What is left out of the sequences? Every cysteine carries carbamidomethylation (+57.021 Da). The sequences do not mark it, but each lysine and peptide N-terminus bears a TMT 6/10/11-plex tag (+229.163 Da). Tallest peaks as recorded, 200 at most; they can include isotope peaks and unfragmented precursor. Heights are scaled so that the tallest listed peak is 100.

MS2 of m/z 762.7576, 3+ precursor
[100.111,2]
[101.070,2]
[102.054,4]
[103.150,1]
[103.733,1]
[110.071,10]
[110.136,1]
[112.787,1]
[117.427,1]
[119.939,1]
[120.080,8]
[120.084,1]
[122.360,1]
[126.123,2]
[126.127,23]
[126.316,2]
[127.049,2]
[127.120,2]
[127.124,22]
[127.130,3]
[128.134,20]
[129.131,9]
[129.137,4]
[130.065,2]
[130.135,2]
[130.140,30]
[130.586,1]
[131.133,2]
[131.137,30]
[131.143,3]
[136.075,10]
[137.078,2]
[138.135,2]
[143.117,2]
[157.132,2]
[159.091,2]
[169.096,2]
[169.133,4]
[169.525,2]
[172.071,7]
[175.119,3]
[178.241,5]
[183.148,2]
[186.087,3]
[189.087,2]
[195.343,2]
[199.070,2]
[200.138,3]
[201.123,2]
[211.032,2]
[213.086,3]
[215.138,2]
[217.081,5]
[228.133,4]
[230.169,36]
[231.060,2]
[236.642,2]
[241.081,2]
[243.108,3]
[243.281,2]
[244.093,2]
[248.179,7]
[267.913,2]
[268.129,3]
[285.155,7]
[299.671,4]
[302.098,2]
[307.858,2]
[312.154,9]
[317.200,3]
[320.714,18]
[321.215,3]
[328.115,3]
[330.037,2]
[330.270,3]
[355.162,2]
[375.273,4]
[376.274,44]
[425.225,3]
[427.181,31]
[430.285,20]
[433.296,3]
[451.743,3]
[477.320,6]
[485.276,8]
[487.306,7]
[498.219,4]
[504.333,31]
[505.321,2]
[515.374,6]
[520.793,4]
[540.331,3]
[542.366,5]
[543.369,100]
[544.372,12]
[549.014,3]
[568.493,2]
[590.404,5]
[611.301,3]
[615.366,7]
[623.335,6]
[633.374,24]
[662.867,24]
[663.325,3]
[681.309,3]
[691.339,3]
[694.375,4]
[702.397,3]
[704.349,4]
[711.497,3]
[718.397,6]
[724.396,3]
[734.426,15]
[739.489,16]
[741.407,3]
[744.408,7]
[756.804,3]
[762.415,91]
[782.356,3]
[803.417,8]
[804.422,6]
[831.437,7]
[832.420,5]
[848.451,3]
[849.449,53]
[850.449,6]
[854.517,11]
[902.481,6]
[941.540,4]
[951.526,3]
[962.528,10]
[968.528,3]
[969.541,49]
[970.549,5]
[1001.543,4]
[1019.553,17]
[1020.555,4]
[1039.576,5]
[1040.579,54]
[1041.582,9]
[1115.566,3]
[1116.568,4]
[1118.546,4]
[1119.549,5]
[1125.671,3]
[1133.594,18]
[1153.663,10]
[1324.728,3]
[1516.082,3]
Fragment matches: y1 +K at 376.27; y2 +Q at 504.33; y3 +E at 633.37; y5 +SE at 849.45; y5++ at 425.23; y6 +L at 962.53; y7 +G at 1019.55; y8 +N at 1133.59; b1 +S at 317.20; b2 +L at 430.29; b3 +L at 543.37; b5 +PV at 739.49; b6 +D at 854.52; b7 +D at 969.54; b8 +A at 1040.58; b9 +I at 1153.66; b11 +NG at 1324.73; y2-NH3 at 487.31; y3-H2O at 615.37; y4-H2O at 744.41; y5-H2O at 831.44; y5-NH3 at 832.42; y7-H2O at 1001.54; y8-NH3 at 1116.57; b7-H2O at 951.53; a3 at 515.37; a5 at 711.50; a9 at 1125.67; NG internal at 172.07; SE-CO internal at 189.09; SE-H2O internal at 199.07; IN-CO internal at 200.14; LS internal at 201.12; SE internal at 217.08; IN internal at 228.13; DD internal at 231.06; ING internal at 285.16; DDA internal at 302.10; PVD internal at 312.15; PVDD internal at 427.18; PVDDA internal at 498.22; PVDDAI internal at 611.30; immonium Q at 101.07; immonium E at 102.05; intact tag at 230.17; reporter ion at 126.12; reporter ion at 126.13; reporter ion at 127.12; reporter ion at 127.12; reporter ion at 127.13; reporter ion at 128.13; reporter ion at 129.13; reporter ion at 129.14; reporter ion at 130.14; reporter ion at 130.14; reporter ion at 131.13; reporter ion at 131.14; reporter ion at 131.14; b3 isotope at 544.37; y5 isotope at 850.45; b7 isotope at 970.55; y7 isotope at 1020.56; b8 isotope at 1041.58
Interpretation: SLLPVDDAINGLSEEQK (prob. 99%)
Modified residues: only the fixed ones | Formula: C94[13C]8H170N22[15N]2O34 | Monoisotopic mass: 2285.2520 Da | Explained intensity: 67% | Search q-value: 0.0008 | Termini: one end was not made by the enzyme

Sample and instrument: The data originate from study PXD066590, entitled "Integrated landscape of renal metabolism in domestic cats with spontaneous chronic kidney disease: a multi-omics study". The specimen is from Felis catus. Experimental condition: material: kidney cortex. The proteins had been digested by trypsin. Instrument for these spectra: Orbitrap Fusion Lumos.